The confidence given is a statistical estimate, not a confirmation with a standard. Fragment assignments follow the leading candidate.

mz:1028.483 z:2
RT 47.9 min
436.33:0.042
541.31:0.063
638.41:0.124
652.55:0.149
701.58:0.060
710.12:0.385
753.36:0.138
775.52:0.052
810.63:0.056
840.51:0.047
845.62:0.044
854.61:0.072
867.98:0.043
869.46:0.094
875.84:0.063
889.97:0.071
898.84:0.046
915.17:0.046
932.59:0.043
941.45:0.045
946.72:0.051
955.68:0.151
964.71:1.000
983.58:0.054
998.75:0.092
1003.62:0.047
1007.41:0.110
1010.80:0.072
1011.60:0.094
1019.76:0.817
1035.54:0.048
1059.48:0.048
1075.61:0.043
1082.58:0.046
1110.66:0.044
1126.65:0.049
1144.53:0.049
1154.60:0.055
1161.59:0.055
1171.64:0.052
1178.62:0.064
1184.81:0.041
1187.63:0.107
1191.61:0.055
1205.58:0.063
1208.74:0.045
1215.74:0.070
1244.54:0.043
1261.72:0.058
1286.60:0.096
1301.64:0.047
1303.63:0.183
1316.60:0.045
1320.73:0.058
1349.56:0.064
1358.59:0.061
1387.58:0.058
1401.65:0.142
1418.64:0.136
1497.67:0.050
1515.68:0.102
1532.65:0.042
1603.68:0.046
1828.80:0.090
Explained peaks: 1019.76 prec-H2O++, 710.12 b12++, 1303.63 b11+, 955.68 b17++, 652.55 b11++ or b6-NH3+, 1401.65 b12-NH3+, 753.36 y7+, 1418.64 b12+, 638.41 y6+, 1007.41 b9-H2O+, 1187.63 y10+, 1515.68 y13+, 1286.60 b11-NH3+, 869.46 b8+, 1828.80 y16+, 541.31 b5+, 1387.58 y12+, 1171.64 b10-NH3+, 1497.67 y13-H2O+, 1603.68 b14-NH3+, 915.17 y16++, 1316.60 y11+, 1532.65 b13-NH3+, 436.33 y4+
Peptide call: ARLAEQAERYDDMASAMK
Confidence in the match: high
PTMs: none
Formula: C84H138N26O30S2
Calculated mass: 2054.9514 Da
Bonds covered: 9 of 17
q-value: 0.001
Protein match: 14-3-3 protein eta isoform X1 (YWHAH, A0A6J0U9B3)
Protein positions: 11-28
Organism: Pogona vitticeps
Residues the ladder does not order: A1-R2, L3-E5, R9-D11, M13-A14, S15-M17

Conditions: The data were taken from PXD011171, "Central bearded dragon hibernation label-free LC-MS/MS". organism=Pogona vitticeps. Enzyme: trypsin. Mass spectrometer: Orbitrap Fusion Lumos. Fragment m/z values are accurate only to about 0.5.